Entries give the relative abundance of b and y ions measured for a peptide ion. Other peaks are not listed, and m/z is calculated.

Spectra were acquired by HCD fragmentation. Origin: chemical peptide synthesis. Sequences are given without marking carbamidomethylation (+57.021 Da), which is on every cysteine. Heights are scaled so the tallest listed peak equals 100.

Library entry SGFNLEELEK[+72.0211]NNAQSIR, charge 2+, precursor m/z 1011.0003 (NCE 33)
145.0608;2.4 = b2+, 175.1190;32.7 = y1+, 288.2030;10.5 = y2+, 292.1292;20.5 = b3+, 375.2350;37.8 = y3+, 406.1721;28.1 = b4+, 503.2936;24.4 = y4+, 519.2562;22.1 = b5+, 574.3307;22.2 = y5+, 648.2988;8.0 = b6+
688.3737;32.3 = y6+, 777.3414;8.8 = b7+, 802.4166;67.3 = y7+, 890.4254;3.6 = b8+, 1002.5327;83.3 = y8+, 1019.4680;3.2 = b9+, 1131.5753;100.0 = y9+, 1244.6593;77.6 = y10+, 1373.7019;74.7 = y11+, 1502.7445;74.2 = y12+
1615.8286;15.8 = y13+, 1729.8715;3.3 = y14+

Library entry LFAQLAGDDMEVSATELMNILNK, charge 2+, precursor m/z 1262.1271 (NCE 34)
147.1128;9.8 = y1+, 261.1557;100.0 = y2+, 261.1598;100.0 = b2+, 332.1969;39.2 = b3+, 374.2398;30.2 = y3+, 460.2554;30.4 = b4+, 487.3239;14.1 = y4+, 573.3395;6.6 = b5+, 601.3668;24.1 = y5+, 732.4073;16.1 = y6+
845.4913;8.4 = y7+, 1075.5817;7.6 = y9+

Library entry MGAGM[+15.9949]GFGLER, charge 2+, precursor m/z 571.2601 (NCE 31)
175.1190;100.0 = y1+, 189.0692;43.0 = b2+, 260.1064;12.9 = b3+, 304.1616;13.7 = y2+, 311.1714;6.2 = y5++, 317.1278;0.6 = b4+, 417.2456;8.8 = y3+, 441.7105;1.5 = y8++, 464.1632;2.4 = b5+, 477.2291;5.0 = y9++
505.7398;3.5 = y10++, 621.3355;6.3 = y5+, 678.3569;54.3 = y6+, 825.3923;6.1 = y7+, 838.3586;0.9 = b9+, 882.4138;24.3 = y8+, 953.4509;2.4 = y9+, 1010.4724;35.4 = y10+